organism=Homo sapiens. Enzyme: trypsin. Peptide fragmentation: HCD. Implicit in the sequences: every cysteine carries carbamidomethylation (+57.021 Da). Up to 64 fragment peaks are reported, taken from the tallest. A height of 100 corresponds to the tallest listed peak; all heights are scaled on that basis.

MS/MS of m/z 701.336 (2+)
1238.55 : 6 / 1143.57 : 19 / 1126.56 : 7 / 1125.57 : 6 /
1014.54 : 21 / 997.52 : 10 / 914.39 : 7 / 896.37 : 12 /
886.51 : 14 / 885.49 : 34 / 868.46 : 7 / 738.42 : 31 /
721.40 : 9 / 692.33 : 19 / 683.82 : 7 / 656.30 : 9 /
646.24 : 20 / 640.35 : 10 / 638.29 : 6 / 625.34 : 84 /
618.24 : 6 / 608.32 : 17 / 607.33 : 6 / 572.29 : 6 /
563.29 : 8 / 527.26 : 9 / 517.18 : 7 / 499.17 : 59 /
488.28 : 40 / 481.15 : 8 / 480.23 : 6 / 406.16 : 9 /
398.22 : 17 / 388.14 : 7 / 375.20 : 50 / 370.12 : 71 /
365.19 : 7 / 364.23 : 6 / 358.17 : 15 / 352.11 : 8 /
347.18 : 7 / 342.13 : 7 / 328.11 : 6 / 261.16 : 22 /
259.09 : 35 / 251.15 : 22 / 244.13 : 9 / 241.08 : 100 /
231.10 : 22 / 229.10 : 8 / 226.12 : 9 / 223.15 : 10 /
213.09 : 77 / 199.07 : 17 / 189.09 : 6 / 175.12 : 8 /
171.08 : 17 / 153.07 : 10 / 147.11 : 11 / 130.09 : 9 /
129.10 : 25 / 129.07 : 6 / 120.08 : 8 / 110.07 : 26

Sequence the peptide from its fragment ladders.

The 2+ precursor at m/z 701.336 corresponds to a neutral mass of 1400.657 Da.

y series, reading in from the C-terminus, initial value water plus a proton (19.018):
y1 147.11: +128.09 = K
y2 261.16: +114.05 = N
y3 375.20: +114.04 = N
y4 488.28: +113.08 = L/I
y5 625.34: +137.06 = H
y6 738.42: +113.08 = L/I
y7 885.49: +147.07 = F
y8 1014.54: +129.05 = E
y9 1143.57: +129.03 = E
Beyond the last y ion, up to the whole peptide (MH+): 258.09 = perhaps E + E

With a proton (1.007) as the starting point, the b ladder from the N-terminus reads:
b2 259.09: +258.08 = perhaps E + E
b3 388.14: +129.05 = E
b4 517.18: +129.04 = E
b 914.39: +397.21 = a gap, not read here

These steps get as far as (258.08 Da)EEFLHLNNK, leaving the gaps open. Leu and Ile weigh the same, so both are written L.

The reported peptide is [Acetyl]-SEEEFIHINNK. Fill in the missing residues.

258.08 = [Acetyl]-SE (calculated 258.085)
Total: 1400.657 Da calculated, 1400.657 Da from the precursor.

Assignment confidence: high
Peak annotations: b2-18 = 241.08 | y5 = 625.34 | b3-18 = 370.12 | b4-18 = 499.17 | y3 = 375.20 | y4 = 488.28 | b2 = 259.09 | y7 = 885.49 | y6 = 738.42 | H immonium = 110.07 | y1-18 = 129.10 | a2 = 231.10 | y2 = 261.16 | internal-IH = 251.15 | y8 = 1014.54 | b5-18 = 646.24 | parent-18^2 = 692.33 | y9 = 1143.57 | internal-FIH = 398.22 | y5-17 = 608.32 | y3-17 = 358.17 | b7-18 = 896.37 | y1 = 147.11 | internal-IH-28 = 223.15 | y8-17 = 997.52 | y1-17 = 130.09 | y6-17 = 721.40 | internal-EEF = 406.16 | y2-17 = 244.13 | internal-EFIH = 527.26 | y9-18^2 = 563.29 | F immonium = 120.08 | b3 = 388.14 | internal-HIN = 365.19 | b4 = 517.18 | y9-17 = 1126.56 | b7 = 914.39 | y9-18 = 1125.57 | y9^2 = 572.29 | internal-IHI = 364.23